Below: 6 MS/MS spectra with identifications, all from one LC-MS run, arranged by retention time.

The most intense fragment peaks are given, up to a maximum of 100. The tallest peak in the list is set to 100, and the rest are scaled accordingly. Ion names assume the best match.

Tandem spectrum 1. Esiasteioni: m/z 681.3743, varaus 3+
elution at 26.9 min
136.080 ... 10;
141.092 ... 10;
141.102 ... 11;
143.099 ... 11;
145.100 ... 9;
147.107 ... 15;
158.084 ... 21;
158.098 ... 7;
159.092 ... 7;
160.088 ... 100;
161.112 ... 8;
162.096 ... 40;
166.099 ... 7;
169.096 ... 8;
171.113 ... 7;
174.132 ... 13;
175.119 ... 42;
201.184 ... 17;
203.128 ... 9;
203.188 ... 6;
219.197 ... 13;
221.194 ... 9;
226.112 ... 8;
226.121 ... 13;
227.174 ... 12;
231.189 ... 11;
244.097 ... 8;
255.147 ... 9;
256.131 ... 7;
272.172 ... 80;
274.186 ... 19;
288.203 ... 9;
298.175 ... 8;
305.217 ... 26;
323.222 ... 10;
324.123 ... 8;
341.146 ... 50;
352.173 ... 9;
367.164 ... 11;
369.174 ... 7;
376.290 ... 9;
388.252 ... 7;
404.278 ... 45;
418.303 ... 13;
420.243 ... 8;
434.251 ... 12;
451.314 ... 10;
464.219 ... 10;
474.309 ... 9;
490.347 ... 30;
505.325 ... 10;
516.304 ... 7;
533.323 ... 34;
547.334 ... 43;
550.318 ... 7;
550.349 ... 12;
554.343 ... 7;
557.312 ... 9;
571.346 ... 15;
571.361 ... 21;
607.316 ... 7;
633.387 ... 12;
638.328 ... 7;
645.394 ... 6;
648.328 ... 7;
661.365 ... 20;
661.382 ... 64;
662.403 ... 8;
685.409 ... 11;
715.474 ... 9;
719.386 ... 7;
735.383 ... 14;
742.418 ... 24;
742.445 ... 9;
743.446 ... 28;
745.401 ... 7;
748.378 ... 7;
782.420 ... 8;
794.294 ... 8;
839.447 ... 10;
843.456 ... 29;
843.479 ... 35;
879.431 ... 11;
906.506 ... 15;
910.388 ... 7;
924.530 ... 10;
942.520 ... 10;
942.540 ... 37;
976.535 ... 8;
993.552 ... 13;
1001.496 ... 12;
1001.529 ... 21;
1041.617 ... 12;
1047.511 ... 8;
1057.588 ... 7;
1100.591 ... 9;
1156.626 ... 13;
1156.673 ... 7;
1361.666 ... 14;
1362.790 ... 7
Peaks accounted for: 175.119 y1+ +R, 274.186 y2+ +V, 474.309 y4+ +TV, 571.361 y5+ +P, 685.409 y6+ +N, 742.418 y7+ +G, 843.479 y8+ +T, 942.540 y9+ +V, 1041.617 y10+ +V, 1156.626 y11+ +D, 404.278 b1+ +[iTRAQ8plex]-V, 533.323 b2+ +E, 661.382 b3+ +Q, 1001.529 b6+ +PQD, 1100.591 b7+ +V, 924.530 y9-H2O+, 376.290 a1+, 505.325 a2+, 633.387 a3+, 298.175 internal-PTV, 341.146 internal-PQD
Sequence: [iTRAQ8plex]-VEQPQDVVTGNPTVVR (0.99)
Precursor mass error: -4.9 ppm; Bond coverage: 13 of 15; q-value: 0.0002; Organism: Mus musculus

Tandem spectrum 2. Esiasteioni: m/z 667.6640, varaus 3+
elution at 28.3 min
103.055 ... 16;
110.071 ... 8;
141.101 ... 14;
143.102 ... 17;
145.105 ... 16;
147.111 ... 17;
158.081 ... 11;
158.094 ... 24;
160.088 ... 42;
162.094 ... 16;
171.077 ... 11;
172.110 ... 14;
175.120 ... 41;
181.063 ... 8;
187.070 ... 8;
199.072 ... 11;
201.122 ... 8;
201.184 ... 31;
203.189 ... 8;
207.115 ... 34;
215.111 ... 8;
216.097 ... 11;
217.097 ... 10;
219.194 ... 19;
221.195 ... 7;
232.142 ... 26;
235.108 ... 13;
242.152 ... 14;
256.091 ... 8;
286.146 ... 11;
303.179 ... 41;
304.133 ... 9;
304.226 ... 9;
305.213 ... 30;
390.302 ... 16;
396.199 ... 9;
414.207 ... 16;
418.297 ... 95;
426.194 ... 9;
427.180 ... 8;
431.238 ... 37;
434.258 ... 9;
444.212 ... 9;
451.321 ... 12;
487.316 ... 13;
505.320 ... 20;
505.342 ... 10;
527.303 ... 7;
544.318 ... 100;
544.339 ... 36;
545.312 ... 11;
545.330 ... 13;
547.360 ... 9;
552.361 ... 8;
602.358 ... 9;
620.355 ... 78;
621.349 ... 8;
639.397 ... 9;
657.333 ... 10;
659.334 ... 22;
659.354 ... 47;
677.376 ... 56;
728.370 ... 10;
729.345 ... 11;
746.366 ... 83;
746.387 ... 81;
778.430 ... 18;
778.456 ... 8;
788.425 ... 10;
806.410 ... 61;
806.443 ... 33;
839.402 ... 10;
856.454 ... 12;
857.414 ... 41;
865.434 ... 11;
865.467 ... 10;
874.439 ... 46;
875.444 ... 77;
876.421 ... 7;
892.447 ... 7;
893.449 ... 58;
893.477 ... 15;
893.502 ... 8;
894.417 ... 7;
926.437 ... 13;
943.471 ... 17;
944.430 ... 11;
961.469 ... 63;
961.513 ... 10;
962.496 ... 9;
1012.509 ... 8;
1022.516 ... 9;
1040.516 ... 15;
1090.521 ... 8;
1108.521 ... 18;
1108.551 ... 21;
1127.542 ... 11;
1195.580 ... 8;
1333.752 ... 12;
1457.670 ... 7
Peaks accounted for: 175.120 y1+ +R, 232.142 y2+ +G, 303.179 y3+ +A, 431.238 y4+ +Q, 544.318 y5+ +L, 659.354 y6+ +D, 746.387 y7+ +S, 874.439 y8+ +Q, 961.469 y9+ +S, 1108.551 y10+ +F, 1195.580 y11+ +S, 418.297 b1+ +[iTRAQ8plex]-L, 505.320 b2+ +S, 620.355 b3+ +D, 677.376 b4+ +G, 806.410 b5+ +E, 893.449 b6+ +S, 1040.516 b7+ +F, 1127.542 b8+ +S, 1457.670 b11+ +QSD, 158.094 y1-NH3+, 215.111 y2-NH3+, 286.146 y3-NH3+, 414.207 y4-NH3+, 527.303 y5-NH3+, 728.370 y7-H2O+, 729.345 y7-NH3+, 857.414 y8-NH3+, 943.471 y9-H2O+, 944.430 y9-NH3+, 1090.521 y10-H2O+, 487.316 b2-H2O+, 788.425 b5-H2O+, 875.444 b6-H2O+, 1022.516 b7-H2O+, 390.302 a1+, 778.430 a5+, 187.070 internal-GE, 207.115 internal-SF-CO, 216.097 internal-SQ, 217.097 internal-SF-H2O, 235.108 internal-SF, 444.212 internal-QSDL, 305.213 whole tag
Sequence: [iTRAQ8plex]-LSDGESFSQSDLQAGR (0.99)
Precursor mass error: -2.6 ppm; Bond coverage: 15 of 15; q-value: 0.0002; Organism: Mus musculus

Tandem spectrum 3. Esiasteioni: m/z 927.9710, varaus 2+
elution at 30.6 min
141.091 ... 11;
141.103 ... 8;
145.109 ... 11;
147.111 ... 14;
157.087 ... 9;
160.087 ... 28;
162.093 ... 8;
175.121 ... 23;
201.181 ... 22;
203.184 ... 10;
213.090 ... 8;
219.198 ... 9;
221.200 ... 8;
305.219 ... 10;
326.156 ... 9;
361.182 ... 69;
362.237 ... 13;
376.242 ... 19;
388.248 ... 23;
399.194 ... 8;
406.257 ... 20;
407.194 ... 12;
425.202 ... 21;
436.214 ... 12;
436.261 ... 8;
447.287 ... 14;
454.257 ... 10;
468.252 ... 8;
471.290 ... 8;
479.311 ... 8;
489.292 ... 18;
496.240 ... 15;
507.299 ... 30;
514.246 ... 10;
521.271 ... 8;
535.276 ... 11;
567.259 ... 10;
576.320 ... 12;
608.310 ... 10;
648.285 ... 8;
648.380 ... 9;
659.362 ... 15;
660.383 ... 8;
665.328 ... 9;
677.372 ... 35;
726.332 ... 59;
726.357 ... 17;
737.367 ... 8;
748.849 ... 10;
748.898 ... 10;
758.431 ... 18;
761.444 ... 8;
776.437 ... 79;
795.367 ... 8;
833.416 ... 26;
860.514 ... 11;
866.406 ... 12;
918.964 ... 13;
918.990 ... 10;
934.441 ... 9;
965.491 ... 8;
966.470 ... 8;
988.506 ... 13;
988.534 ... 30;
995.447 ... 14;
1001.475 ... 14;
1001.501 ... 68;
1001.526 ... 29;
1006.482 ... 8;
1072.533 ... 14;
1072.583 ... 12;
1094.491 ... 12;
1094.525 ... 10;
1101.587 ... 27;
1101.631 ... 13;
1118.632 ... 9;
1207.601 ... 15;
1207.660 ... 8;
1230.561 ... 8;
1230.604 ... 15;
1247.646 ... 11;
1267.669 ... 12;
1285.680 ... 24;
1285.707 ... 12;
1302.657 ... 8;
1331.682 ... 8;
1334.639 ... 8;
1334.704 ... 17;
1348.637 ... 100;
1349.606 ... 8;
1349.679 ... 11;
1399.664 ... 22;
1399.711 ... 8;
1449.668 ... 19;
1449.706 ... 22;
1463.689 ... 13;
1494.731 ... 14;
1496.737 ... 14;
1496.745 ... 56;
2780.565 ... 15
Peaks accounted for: 175.121 y1+ +R, 436.214 y4+ +SSS, 535.276 y5+ +V, 648.380 y6+ +L, 761.444 y7+ +L, 860.514 y8+ +V, 1247.646 y11+ +EEE, 1334.704 y12+ +S, 608.310 b3+ +[iTRAQ8plex]-SES, 737.367 b4+ +E, 866.406 b5+ +E, 995.447 b6+ +E, 1094.525 b7+ +V, 1207.601 b8+ +L, 1101.587 y10-NH3+, 1230.604 y11-NH3+, 1302.657 b9-H2O+, 918.990 precursor-H2O++
Sequence: [iTRAQ8plex]-SESEEEVLLVSSSR (0.90)
Precursor mass error: -13.5 ppm; Bond coverage: 10 of 13; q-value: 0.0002; Organism: Mus musculus

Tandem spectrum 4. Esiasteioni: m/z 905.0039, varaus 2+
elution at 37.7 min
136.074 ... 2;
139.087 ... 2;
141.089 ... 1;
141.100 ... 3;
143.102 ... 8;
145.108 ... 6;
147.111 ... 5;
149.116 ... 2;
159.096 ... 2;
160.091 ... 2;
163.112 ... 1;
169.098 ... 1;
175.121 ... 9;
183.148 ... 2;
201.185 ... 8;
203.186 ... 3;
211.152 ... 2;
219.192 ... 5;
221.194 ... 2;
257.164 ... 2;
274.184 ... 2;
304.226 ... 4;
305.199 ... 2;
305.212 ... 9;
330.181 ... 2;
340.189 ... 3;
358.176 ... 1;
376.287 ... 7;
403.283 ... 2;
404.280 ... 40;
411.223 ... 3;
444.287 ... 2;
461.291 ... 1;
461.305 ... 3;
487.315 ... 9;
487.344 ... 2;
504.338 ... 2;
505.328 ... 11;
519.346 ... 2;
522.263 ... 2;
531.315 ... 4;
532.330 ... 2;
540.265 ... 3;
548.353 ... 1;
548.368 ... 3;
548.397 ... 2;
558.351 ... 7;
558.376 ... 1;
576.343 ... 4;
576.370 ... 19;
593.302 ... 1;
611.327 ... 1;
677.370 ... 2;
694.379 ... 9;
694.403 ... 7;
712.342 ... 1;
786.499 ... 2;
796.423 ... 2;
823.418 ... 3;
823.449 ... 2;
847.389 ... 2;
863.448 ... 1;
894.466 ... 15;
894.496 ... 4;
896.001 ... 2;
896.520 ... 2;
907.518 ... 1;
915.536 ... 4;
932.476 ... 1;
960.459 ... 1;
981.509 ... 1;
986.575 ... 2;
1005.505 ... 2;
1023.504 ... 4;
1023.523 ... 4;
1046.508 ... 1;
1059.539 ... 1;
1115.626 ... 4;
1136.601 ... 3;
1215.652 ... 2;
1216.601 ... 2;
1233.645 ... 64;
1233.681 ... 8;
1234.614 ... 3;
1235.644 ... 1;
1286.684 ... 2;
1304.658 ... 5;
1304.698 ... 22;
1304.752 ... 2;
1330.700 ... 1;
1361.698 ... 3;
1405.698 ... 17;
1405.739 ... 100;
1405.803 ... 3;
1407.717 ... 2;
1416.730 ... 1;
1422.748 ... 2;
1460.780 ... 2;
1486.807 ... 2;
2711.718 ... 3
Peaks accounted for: 175.121 y1+ +R, 274.184 y2+ +V, 444.287 y4+ +GL, 531.315 y5+ +S, 694.379 y6+ +Y, 823.418 y7+ +E, 894.466 y8+ +A, 1023.504 y9+ +E, 1136.601 y10+ +L, 1233.645 y11+ +P, 1304.698 y12+ +A, 1405.739 y13+ +T, 404.280 b1+ +[iTRAQ8plex]-V, 505.328 b2+ +T, 576.370 b3+ +A, 786.499 b5+ +PL, 915.536 b6+ +E, 986.575 b7+ +A, 1115.626 b8+ +E, 1422.748 b11+ +YSG, 257.164 y2-NH3+, 677.370 y6-NH3+, 1005.505 y9-H2O+, 1215.652 y11-H2O+, 1216.601 y11-NH3+, 1286.684 y12-H2O+, 487.315 b2-H2O+, 558.351 b3-H2O+, 376.287 a1+, 548.368 a3+, 896.001 precursor-H2O++, 141.100 internal-AP-CO, 169.098 internal-AP, 411.223 internal-APLE, 540.265 internal-PLEAE, 136.074 Y immonium, 305.212 whole tag
Sequence: [iTRAQ8plex]-VTAPLEAEYSGLVR (0.99)
Precursor mass error: -3.0 ppm; Bond coverage: 13 of 13; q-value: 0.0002; Organism: Mus musculus

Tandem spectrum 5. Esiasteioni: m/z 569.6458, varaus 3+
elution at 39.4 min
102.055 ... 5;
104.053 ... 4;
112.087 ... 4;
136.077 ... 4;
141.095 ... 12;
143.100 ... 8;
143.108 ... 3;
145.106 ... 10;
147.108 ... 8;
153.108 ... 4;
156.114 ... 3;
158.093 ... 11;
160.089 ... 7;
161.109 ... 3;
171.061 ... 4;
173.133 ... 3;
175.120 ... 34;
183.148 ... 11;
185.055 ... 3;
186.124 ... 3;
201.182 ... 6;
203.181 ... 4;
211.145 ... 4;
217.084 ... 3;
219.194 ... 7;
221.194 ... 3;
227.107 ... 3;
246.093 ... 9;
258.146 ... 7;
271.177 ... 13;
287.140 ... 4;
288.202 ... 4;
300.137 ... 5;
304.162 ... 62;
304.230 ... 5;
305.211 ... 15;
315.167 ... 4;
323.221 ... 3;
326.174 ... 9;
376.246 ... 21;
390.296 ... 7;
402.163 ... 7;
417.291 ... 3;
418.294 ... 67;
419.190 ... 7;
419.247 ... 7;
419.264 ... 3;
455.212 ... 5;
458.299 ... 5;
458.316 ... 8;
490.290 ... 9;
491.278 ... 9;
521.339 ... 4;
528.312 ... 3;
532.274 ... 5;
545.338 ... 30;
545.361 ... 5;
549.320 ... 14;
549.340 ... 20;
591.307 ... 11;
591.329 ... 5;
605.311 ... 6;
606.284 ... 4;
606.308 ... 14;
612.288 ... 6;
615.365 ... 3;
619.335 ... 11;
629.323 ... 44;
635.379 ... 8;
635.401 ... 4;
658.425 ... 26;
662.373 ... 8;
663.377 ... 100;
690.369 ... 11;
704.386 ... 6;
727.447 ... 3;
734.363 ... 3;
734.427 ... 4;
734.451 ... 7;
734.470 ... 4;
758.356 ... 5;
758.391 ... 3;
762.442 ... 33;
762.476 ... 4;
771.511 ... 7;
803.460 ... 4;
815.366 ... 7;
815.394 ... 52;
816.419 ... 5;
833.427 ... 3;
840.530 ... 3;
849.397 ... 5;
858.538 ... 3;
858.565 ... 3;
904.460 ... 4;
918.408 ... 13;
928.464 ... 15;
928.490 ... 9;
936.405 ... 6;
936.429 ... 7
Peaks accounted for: 175.120 y1+ +R, 288.202 y2+ +L, 591.307 y5+ +SES, 704.386 y6+ +L, 833.427 y7+ +E, 904.460 y8+ +A, 490.290 b2+ +[iTRAQ8plex]-NA, 619.335 b3+ +E, 690.369 b4+ +A, 803.460 b5+ +L, 158.093 y1-NH3+, 271.177 y2-NH3+, 816.419 y7-NH3+, 591.329 a3+, 662.373 a4+, 102.055 E immonium, 112.087 R-NH3 immonium, 305.211 whole tag
Sequence: [iTRAQ8plex]-NAEALAELSESLR (0.90) / [iTRAQ8plex]-IM[Oxidation]NVIGEPIDER as its M+1 isotope (0.05)
More than one sequence is compatible with the scan.
Precursor mass error: +0.1 ppm; Bond coverage: 9 of 12; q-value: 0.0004; Organism: Mus musculus

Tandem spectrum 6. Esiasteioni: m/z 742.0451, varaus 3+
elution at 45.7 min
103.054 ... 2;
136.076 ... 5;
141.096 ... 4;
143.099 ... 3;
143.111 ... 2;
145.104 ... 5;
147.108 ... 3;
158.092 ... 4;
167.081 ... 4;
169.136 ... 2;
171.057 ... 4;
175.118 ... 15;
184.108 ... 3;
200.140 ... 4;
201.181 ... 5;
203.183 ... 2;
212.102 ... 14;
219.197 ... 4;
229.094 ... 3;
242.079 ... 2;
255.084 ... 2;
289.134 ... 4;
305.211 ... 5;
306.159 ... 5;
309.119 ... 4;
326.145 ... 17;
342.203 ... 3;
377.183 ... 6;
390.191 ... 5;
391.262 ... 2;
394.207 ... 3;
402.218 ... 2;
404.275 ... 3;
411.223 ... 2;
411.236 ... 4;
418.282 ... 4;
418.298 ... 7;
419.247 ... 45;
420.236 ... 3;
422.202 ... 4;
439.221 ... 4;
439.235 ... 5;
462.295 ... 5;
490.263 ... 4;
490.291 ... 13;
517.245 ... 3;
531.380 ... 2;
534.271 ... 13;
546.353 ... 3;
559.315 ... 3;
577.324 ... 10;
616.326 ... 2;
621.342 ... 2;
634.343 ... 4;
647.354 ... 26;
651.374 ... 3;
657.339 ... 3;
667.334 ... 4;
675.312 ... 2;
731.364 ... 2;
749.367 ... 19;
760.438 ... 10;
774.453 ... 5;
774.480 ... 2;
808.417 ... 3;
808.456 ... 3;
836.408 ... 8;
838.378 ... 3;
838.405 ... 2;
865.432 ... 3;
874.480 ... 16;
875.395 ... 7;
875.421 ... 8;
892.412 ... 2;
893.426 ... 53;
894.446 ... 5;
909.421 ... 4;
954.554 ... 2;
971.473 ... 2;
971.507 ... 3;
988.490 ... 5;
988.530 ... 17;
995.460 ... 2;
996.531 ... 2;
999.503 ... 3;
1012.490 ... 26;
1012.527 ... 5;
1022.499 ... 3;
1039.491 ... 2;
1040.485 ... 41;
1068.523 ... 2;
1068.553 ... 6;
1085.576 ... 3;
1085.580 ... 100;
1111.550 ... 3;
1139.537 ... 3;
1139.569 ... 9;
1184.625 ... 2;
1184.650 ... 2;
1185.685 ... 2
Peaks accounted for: 175.118 y1+ +R, 306.159 y2+ +M, 419.247 y3+ +I, 534.271 y4+ +D, 647.354 y5+ +L, 760.438 y6+ +I, 874.480 y7+ +N, 988.530 y8+ +N, 1085.576 y9+ +P, 1184.650 y10+ +V, 490.291 b2+ +[iTRAQ8plex]-NA, 577.324 b3+ +S, 634.343 b4+ +G, 749.367 b5+ +D, 836.408 b6+ +S, 893.426 b7+ +G, 1040.485 b8+ +F, 1139.569 b9+ +V, 158.092 y1-NH3+, 289.134 y2-NH3+, 402.218 y3-NH3+, 517.245 y4-NH3+, 971.507 y8-NH3+, 1068.553 y9-NH3+, 894.446 y17-H2O++, 559.315 b3-H2O+, 616.326 b4-H2O+, 731.364 b5-H2O+, 875.421 b7-H2O+, 1022.499 b8-H2O+, 391.262 a1+, 462.295 a2+, 865.432 a7+, 184.108 internal-PN-CO, 212.102 internal-PN, 229.094 internal-NN, 326.145 internal-PNN, 342.203 internal-ILD, 305.211 whole tag
Sequence: [iTRAQ8plex]-NASGDSGFVPNNILDIMR (0.99)
Precursor mass error: -5.7 ppm; Bond coverage: 16 of 17; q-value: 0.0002; Organism: Mus musculus

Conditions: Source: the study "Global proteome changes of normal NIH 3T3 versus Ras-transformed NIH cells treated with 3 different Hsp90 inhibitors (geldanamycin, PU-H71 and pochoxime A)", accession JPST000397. Taxonomy: Mus musculus. Sample conditions: material: cultured fibroblast cells; time: 24 h treatment; medium: DMEM with 10% fetal bovine serum; mixed in run: normal NIH-3T3 and Ras-transformed NIH-3T3 cells treated with vehicle (DMSO), geldanamycin, PU-H71 or pochoxime A. Proteins were digested with trypsin. Analysis was carried out on TripleTOF 5600.